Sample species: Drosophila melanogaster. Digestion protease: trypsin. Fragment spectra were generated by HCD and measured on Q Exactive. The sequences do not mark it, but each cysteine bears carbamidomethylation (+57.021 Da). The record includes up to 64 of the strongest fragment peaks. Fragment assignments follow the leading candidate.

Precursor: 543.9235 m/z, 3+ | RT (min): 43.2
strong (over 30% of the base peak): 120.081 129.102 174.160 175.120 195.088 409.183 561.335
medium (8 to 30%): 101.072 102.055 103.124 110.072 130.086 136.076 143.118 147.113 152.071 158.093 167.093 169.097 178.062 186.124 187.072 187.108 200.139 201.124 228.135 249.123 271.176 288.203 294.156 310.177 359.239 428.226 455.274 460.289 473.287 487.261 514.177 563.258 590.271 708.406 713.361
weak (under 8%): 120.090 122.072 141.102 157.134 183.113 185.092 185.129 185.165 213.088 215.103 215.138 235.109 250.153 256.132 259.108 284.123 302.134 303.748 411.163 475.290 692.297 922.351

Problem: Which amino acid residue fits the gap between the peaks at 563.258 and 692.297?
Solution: The gap amounts to 129.039; the matching residue is glutamate (E) at residue mass 129.043.

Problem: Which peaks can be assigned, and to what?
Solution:
- y1 +R, 175.120
- y2 +L, 288.203
- y3 +A, 359.239
- y4 +T, 460.289
- y5 +T, 561.335
- y6 +F, 708.406
- b2 +GH, 195.088
- b3 +V, 294.156
- b4 +D, 409.183
- b6 +PG, 563.258
- b7 +E, 692.297
- b9 +DD, 922.351
- y1-17, 158.093
- y2-17, 271.176
- a2, 167.093
- int PGE, 284.123
- int PGEDD, 514.177
- imm. E, 102.055
- imm. H, 110.072
- imm. F, 120.081

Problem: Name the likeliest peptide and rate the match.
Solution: GHVDPGEDDFTTALR (prob. 0.99)

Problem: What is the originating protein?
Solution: Bis(5'-nucleosyl)-tetraphosphatase [asymmetrical] (CG31713, Q4V6G5), residues 52 to 66; the same sequence is also encoded elsewhere (other genes: 1).

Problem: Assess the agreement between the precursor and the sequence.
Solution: From the calculated m/z, 543.9216, an error of +3.4 ppm follows.